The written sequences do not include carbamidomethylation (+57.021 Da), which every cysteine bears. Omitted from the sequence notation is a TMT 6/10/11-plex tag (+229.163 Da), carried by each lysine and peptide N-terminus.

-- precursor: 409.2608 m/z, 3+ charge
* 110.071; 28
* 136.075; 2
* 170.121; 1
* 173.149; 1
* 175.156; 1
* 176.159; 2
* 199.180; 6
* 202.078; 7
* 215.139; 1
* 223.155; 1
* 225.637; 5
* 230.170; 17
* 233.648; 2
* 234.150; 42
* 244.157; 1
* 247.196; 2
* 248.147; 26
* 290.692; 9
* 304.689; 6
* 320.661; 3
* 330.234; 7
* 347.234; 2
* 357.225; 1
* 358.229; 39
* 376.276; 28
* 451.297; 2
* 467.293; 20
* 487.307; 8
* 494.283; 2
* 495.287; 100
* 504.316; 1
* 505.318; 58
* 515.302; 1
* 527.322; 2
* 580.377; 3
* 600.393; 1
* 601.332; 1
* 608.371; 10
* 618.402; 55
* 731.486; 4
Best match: HAGLLQ[+0.9840]K, 25% / HAGLQ[+0.9840]LK, 15%
Precursor neutral mass: 1224.761 Da
Marked peaks for the first candidate: y1 376.276, y2 505.318, y3 618.402, y4 731.486, b3 495.287, b3++ 248.147, b4 608.371, b4++ 304.689, y2-H2O 487.307, y3-H2O 600.393, a3 467.293, a4 580.377, immonium H 110.071, whole tag 230.170

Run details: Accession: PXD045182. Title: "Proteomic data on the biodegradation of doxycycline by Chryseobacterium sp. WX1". Species of origin: Chryseobacterium sp. P567. The sample: strain: WX1; material: cells; time: 24 h; medium: doxycycline degradation medium. Protein digestion was performed with trypsin. Instrument and fragmentation method: Orbitrap Exploris 480, HCD.